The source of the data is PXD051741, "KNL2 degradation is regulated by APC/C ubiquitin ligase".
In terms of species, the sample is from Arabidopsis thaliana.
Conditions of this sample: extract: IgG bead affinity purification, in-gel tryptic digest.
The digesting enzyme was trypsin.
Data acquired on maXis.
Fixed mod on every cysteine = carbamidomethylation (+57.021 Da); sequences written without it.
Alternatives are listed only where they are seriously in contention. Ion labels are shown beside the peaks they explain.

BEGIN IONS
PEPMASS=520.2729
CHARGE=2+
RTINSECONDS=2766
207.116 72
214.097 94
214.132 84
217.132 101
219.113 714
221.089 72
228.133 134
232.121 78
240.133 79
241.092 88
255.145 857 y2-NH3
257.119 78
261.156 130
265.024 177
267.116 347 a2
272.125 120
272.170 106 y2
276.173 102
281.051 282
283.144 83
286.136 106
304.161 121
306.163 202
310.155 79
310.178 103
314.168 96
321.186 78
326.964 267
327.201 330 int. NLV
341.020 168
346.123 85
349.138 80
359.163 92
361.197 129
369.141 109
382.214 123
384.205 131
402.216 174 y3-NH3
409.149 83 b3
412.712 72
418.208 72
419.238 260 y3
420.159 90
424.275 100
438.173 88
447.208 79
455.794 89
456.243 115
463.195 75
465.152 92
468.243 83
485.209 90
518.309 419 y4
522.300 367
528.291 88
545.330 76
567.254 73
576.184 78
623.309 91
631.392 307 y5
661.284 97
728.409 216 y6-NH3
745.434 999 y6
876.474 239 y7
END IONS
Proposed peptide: YMNLVFPR
Reliability: 99%
Next best: none found
Modified residues: none
Molecular formula: C49H74N12O11S
Mass error: -0.8 ppm
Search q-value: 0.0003
From protein: Coronatine-insensitive protein 1 (COI1, O04197)
Protein positions: 263-270
Residues the ladder does not order: P7-R8